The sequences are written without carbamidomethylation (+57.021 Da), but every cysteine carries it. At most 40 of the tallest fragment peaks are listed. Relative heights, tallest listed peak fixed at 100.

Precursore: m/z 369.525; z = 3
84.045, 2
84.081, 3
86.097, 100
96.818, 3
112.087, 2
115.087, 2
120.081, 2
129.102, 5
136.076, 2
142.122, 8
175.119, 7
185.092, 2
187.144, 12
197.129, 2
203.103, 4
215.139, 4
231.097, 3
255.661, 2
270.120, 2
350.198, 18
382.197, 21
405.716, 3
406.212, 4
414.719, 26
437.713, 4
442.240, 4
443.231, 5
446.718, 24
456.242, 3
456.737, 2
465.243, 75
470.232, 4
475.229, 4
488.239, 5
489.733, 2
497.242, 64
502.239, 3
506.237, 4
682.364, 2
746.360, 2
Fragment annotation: 175.119 is y1+ +R, 506.237 is y4+ +PM[Oxidation]S, 382.197 is y6++ +TR, 446.718 is y7++ +E, 497.242 is y8++ +T, 215.139 is b2+ +IT, 442.240 is y4-CH4SO+, 746.360 is y6-NH3+, 350.198 is y6-CH4SO++, 414.719 is y7-CH4SO++, 437.713 is y7-H2O++, 465.243 is y8-CH4SO++, 488.239 is y8-H2O++, 197.129 is b2-H2O+, 187.144 is a2+, 203.103 is TE-CO internal, 231.097 is TE internal, 84.045 is imm. E-H2O, 86.097 is imm. L/I, 112.087 is imm. R-NH3
Likeliest peptide: ITETRPM[Oxidation]SR
Confidence in the match: near certain
Modified residues: oxidation on M7 | Molecular formula: C44H79N15O16S | Monoisotopic mass: 1105.5550 Da | Intensity explained: 86% | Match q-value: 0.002

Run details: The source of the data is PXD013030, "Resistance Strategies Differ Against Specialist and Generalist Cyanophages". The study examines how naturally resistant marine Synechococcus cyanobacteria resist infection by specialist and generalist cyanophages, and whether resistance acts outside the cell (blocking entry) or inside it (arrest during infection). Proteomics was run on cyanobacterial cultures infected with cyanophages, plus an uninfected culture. Conditions of this sample: organism: Synechococcus; treatment: cyanophage infection. Proteins were proteolysed with trypsin. Instrument: Q Exactive (fragmentation by HCD).